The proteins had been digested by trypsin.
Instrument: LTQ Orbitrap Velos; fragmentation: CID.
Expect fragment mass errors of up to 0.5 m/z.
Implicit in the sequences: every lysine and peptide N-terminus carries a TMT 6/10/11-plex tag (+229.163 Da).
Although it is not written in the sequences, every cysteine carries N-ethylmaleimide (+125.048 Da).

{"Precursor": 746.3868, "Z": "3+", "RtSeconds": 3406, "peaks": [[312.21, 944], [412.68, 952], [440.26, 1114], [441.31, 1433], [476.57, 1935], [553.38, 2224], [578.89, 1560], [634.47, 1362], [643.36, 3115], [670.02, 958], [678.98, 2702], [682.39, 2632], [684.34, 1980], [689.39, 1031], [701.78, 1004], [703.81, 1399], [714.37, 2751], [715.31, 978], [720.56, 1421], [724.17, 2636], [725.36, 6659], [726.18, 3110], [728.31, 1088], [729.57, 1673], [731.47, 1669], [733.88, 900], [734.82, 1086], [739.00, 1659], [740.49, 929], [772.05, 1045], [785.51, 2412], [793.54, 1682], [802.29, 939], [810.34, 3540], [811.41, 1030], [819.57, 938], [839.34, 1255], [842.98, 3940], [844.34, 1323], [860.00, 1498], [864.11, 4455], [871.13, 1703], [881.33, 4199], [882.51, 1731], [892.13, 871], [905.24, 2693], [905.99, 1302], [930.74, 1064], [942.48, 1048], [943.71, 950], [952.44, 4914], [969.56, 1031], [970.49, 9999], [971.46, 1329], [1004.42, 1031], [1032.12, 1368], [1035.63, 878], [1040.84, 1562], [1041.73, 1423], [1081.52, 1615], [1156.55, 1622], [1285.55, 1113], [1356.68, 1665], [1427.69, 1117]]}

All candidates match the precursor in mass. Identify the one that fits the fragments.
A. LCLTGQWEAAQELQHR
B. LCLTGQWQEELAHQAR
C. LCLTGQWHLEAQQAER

Select A (LCLTGQWEAAQELQHR).

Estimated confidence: 99%
Fragment ions: b6 at 970.49; y8 at 952.44; y7 at 881.33; b12²⁺ at 842.98; y6 at 810.34; b8²⁺ at 643.36; b10²⁺ at 714.37; b9²⁺ at 678.98; y5 at 682.39; b4 at 785.51; y4 at 553.38; b3 at 684.34; y7+i at 882.51; b9 at 1356.68; b7 at 1156.55; y9 at 1081.52; y7²⁺ at 441.31; b15²⁺ at 1032.12; y10²⁺ or b8-H2O²⁺ at 634.47; b6+i at 971.46; b10 at 1427.69; y3 at 440.26; b8 at 1285.55; a6 at 942.48; y6+i at 811.41; b9-H2O²⁺ at 670.02; y2 at 312.21; p-H2O³⁺ at 740.49